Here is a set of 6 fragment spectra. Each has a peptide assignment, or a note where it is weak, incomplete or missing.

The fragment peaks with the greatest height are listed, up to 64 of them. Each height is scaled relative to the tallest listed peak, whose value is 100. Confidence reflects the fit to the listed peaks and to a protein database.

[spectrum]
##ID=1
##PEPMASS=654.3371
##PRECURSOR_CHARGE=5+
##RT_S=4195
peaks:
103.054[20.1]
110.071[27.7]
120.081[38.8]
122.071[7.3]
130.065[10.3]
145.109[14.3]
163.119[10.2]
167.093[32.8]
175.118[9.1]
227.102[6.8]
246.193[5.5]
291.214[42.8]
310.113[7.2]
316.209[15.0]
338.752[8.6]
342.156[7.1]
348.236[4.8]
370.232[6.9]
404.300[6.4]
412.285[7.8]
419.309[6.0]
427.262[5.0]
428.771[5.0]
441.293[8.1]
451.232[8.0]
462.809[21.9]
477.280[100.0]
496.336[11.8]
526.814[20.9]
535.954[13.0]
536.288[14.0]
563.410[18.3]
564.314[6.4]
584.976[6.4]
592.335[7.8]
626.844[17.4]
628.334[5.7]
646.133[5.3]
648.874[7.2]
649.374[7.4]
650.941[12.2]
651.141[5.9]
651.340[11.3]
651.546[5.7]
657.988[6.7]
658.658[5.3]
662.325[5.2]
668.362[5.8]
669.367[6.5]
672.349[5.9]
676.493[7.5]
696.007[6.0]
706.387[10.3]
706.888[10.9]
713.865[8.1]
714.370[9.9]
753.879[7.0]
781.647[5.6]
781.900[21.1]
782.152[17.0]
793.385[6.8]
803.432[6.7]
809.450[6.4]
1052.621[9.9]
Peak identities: 291.214 [y1 +K(+144.10)]; 563.410 [y2 +K(+144.10)]; 676.493 [y3 +L]; 338.752 [y3++]; 412.285 [y4++ +F]; 462.809 [y5++ +T]; 648.874 [y8++ +NEE]; 706.387 [y9++ +D]; 803.432 [y10++ +H(+57.02)]; 535.954 [y10+++]; 584.976 [y11+++ +F]; 370.232 [b5++]; 477.280 [b7++ +VD]; 1052.621 [b8 +V]; 526.814 [b8++]; 592.335 [b9++ +M]; 672.349 [b10++ +C(+57.02)]; 657.988 [b15+++]; 696.007 [b16+++ +N]; 496.336 [b3-NH3]; 713.865 [b11-H2O++]; 650.941 [precursor-NH3^5]; 227.102 [internal-PE]; 310.113 [internal-H(+57.02)D]; 342.156 [internal-FH(+57.02)]; 110.071 [imm. H]; 120.081 [imm. F]; 145.109 [cleaved tag]; 536.288 [y10+++ 13C]; 649.374 [y8++ 13C]; 651.141 [precursor-NH3^5 13C]; 651.340 [precursor-NH3^5 13C2]; 651.546 [precursor-NH3^5 13C3]; 706.888 [y9++ 13C]; 714.370 [b11-H2O++ 13C]
Interpretation: (+144.10)-LVRPEVDVMC(+57.02)TAFH(+57.02)DNEETFLK(+144.10)K(+144.10) (moderate)
Precursor neutral mass: 3266.649 Da

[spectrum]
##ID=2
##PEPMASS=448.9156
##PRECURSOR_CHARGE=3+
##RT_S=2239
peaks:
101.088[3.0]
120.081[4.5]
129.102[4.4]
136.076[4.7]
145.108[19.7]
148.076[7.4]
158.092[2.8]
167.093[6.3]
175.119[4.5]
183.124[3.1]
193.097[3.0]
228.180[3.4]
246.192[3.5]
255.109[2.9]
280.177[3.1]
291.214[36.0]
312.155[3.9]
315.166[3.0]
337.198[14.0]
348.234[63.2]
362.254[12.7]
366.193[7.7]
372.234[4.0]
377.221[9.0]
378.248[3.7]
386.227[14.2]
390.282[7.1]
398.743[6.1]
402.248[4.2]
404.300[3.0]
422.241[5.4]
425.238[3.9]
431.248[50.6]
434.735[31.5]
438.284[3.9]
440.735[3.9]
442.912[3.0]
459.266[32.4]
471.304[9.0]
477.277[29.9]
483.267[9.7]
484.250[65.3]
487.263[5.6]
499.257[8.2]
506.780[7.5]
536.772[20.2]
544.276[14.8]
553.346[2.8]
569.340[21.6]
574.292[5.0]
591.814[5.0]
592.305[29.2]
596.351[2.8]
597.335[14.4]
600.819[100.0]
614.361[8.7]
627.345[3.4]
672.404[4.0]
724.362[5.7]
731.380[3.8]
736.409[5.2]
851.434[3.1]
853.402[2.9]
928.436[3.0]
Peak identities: 291.214 [y1 +K(+144.10)]; 348.234 [y2 +G]; 477.277 [y3 +E]; 592.305 [y4 +D]; 431.248 [y6++ +LR]; 544.276 [y8++ +D(-18.01)E]; 484.250 [b3 +(+144.10)-LD(-18.01)E]; 597.335 [b4 +L]; 377.221 [b5++ +R]; 434.735 [b6++ +D]; 499.257 [b7++ +E]; 459.266 [y3-H2O]; 574.292 [y4-H2O]; 731.380 [y5-NH3]; 366.193 [y5-NH3++]; 422.241 [y6-H2O++]; 337.198 [b2-H2O]; 736.409 [b5-NH3]; 851.434 [b6-NH3]; 569.340 [a4]; 442.912 [precursor-H2O+++]; 145.108 [cleaved tag]
Interpretation: (+144.10)-LD(-18.01)ELRDEGK(+144.10) (weak); (+144.10)-LDE(-18.01)LRDEGK(+144.10) (weak)
The site of the modification is ambiguous.
Source protein: Albumin (ALB, P02768) | Precursor neutral mass: 1343.725 Da

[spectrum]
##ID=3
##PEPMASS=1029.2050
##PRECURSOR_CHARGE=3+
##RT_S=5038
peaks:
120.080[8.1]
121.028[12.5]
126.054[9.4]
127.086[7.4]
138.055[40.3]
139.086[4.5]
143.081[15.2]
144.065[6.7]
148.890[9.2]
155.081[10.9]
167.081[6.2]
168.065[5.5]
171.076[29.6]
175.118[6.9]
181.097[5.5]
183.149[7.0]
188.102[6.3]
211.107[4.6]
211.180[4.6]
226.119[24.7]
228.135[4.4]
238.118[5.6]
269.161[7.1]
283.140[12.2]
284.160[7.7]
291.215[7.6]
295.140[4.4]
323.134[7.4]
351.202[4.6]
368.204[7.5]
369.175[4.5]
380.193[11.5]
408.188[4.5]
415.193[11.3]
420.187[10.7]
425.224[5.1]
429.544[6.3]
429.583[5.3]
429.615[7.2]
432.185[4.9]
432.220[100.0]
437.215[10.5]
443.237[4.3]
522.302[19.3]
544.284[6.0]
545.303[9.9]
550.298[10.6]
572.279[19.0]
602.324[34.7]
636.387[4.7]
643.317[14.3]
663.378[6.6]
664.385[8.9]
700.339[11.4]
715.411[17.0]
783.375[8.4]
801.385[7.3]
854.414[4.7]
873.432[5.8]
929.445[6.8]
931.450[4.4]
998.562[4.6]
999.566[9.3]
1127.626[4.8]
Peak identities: 175.118 [y1 +R]; 432.220 [y4 +P(+15.99)GS]; 545.303 [y5 +L]; 602.324 [y6 +G]; 715.411 [y7 +L]; 998.562 [y10 +P(+15.99)GI]; 443.237 [b4]; 572.279 [b5 +E]; 643.317 [b6 +A]; 700.339 [b7 +G]; 801.385 [b8 +T]; 929.445 [b10 +AG]; 415.193 [y4-NH3]; 368.204 [b3-H2O]; 425.224 [b4-H2O]; 783.375 [b8-H2O]; 854.414 [b9-H2O]; 544.284 [a5]; 226.119 [internal-AGP]; 283.140 [internal-GPQ]; 284.160 [internal-P(+15.99)GI]; 369.175 [internal-PP(+15.99)GT]; 380.193 [internal-PGPQ]; 437.215 [internal-PGPQG]; 550.298 [internal-PGPQGL]
Interpretation: (+144.10)-GPSGEAGTAGPP(+15.99)GTPGPQGLLGAP(+15.99)GILGLP(+15.99)GSR (very weak); (+144.10)-GPSGEAGTAGPPGTP(+15.99)GPQGLLGAP(+15.99)GILGLP(+15.99)GSR (very weak)
The site of the modification is ambiguous.
Precursor neutral mass: 3084.593 Da

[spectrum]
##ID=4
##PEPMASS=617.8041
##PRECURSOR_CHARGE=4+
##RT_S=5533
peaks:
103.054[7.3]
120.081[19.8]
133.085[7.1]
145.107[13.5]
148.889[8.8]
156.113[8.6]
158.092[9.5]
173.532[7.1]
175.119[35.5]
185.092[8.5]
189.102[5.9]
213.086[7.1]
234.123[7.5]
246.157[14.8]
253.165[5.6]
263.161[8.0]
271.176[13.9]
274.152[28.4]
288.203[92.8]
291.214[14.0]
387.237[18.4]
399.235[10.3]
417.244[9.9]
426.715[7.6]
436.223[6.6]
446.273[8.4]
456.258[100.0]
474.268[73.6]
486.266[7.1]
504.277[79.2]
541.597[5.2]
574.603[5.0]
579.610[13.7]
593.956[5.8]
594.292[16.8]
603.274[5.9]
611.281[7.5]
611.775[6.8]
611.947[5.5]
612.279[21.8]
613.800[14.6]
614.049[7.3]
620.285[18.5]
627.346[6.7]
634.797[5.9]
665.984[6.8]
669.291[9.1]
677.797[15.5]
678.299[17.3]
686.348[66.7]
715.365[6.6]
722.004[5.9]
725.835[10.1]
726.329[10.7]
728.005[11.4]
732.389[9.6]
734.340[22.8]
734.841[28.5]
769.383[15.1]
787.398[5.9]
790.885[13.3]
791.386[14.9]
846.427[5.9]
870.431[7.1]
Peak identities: 175.119 [y1 +R]; 288.203 [y2 +L]; 417.244 [y3 +E]; 504.277 [y4 +S]; 732.389 [y6 +DI]; 846.427 [y7 +N]; 677.797 [y11++]; 734.340 [y12++ +L]; 790.885 [y13++ +L]; 274.152 [b1 +(+144.10)-E]; 387.237 [b2 +I]; 474.268 [b3 +S]; 686.348 [b5 +PD]; 787.398 [b6 +T]; 158.092 [y1-NH3]; 271.176 [y2-NH3]; 399.235 [y3-H2O]; 486.266 [y4-H2O]; 715.365 [y6-NH3]; 669.291 [y11-NH3++]; 725.835 [y12-NH3++]; 456.258 [b3-H2O]; 769.383 [b6-H2O]; 870.431 [b7-H2O]; 246.157 [a1]; 446.273 [a3]; 185.092 [internal-SP]; 213.086 [internal-PD]; 678.299 [y11++ 13C]; 726.329 [y12-NH3++ 13C]; 734.841 [y12++ 13C]; 791.386 [y13++ 13C]
Interpretation: (+144.10)-EISPDTTLLDLQNNDISELR plus a calcium ion in place of two protons (+37.947 Da), site not determined (strong)
Source protein: Biglycan (BGN, P21810) | Precursor neutral mass: 2467.187 Da

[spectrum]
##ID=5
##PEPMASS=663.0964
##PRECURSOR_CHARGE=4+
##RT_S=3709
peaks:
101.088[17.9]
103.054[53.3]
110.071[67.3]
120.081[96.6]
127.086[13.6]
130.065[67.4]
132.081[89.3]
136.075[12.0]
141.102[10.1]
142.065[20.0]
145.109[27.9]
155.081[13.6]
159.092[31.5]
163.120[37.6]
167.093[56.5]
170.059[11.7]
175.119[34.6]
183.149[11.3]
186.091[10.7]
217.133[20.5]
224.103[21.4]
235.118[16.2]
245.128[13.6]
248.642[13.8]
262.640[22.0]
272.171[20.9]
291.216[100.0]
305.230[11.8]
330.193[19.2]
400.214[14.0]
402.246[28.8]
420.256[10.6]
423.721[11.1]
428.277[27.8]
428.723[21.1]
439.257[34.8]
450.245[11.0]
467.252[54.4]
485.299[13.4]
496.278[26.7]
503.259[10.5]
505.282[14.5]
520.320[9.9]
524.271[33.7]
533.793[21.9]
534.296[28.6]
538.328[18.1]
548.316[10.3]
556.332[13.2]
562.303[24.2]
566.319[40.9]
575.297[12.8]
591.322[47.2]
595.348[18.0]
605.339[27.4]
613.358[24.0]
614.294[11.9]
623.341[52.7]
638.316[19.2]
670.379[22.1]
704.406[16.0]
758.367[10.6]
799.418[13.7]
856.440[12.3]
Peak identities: 291.216 [y1 +K(+144.10)]; 485.299 [y2 +H(+57.02)]; 556.332 [y3 +A]; 613.358 [y4 +G]; 670.379 [y5 +G]; 799.418 [y6 +E]; 400.214 [y6++]; 856.440 [y7 +G]; 428.723 [y7++]; 533.793 [y9++ +PL]; 562.303 [y10++ +G]; 330.193 [b2 +(+144.10)-GQ]; 467.252 [b3 +H]; 566.319 [b4 +V]; 538.328 [y3-H2O]; 595.348 [y4-H2O]; 548.316 [b4-H2O]; 439.257 [a3]; 614.294 [internal-PGSPFQ]; 110.071 [imm. H]; 120.081 [imm. F]; 145.109 [cleaved tag]; 534.296 [y9++ 13C]
Interpretation: (+144.10)-GQHVPGSPFQFTVGPLGEGGAH(+57.02)K(+144.10) (moderate)
Precursor neutral mass: 2648.356 Da

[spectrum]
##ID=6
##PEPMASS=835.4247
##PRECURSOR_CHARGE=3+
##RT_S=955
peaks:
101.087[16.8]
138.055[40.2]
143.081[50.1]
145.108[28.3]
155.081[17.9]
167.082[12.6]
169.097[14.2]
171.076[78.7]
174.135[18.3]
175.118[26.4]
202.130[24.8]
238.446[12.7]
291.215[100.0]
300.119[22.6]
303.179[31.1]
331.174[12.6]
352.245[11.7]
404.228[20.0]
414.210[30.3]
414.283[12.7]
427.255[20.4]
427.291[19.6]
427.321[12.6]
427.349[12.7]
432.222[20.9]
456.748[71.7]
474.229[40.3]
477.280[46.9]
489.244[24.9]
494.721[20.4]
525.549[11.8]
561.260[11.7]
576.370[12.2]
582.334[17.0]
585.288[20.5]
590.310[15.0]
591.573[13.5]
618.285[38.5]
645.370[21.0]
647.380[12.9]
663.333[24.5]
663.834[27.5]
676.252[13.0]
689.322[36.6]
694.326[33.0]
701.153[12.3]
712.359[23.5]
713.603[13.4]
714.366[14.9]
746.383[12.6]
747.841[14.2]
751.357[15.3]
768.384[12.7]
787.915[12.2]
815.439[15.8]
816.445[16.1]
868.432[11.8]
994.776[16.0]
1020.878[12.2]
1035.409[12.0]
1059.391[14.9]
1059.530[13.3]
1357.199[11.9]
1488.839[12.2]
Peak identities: 291.215 [y1 +K(+144.10)]; 477.280 [y3 +GE]; 645.370 [y5 +PA]; 815.439 [y7 +P(+15.99)G]; 456.748 [y8++ +P]; 590.310 [y11++ +PP(+15.99)G]; 202.130 [b1 +(+144.10)-G]; 331.174 [b2 +E]; 432.222 [b3 +T]; 489.244 [b4 +G]; 585.288 [b11++]; 663.333 [b13++ +VG]; 768.384 [b15++ +PP(+15.99)]; 414.210 [b3-H2O]; 174.135 [a1]; 303.179 [a2]; 404.228 [a3]; 300.119 [internal-P(+15.99)GE]; 145.108 [cleaved tag]; 663.834 [b13++ 13C]; 816.445 [y7 13C]
Interpretation: (+144.10)-GETGPAGRP(+15.99)GEVGPP(+15.99)GPP(+15.99)GPAGEK(+144.10) (moderate); (+144.10)-GETGP(+15.99)AGRPGEVGPP(+15.99)GPP(+15.99)GPAGEK(+144.10) (very weak)
The site of the modification is ambiguous.
Precursor neutral mass: 2503.252 Da

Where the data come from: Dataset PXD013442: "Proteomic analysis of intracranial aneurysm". The analysed material came from Homo sapiens. Sample details: material: brain vessel tissue; groups in itraq mix: control and three intracranial aneurysm subgroups (pooled). Proteins were digested with trypsin. Spectra were acquired by HCD fragmentation; the instrument was LTQ Orbitrap.